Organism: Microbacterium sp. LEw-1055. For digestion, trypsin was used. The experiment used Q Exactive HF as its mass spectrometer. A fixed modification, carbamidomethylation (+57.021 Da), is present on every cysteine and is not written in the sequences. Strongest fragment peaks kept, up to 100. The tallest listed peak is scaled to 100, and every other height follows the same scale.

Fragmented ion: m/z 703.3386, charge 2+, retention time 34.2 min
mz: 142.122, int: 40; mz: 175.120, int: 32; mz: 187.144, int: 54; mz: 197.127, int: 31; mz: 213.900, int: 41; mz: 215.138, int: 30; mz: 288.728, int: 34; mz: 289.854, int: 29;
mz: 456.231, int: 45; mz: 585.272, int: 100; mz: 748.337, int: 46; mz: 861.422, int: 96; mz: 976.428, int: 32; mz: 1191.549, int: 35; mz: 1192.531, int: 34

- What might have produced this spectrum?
  LTGSADLYEHSGR (good); or ITGSADLYEHSGR (speculative)
Leucine and isoleucine cannot be told apart here.

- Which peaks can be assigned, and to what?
  * 175.120 = y1
* 187.144 = a2
* 197.127 = b2-18
* 215.138 = b2
* 456.231 = y4
* 585.272 = y5
* 748.337 = y6
* 861.422 = y7
* 1191.549 = y11

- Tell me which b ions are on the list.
  b2.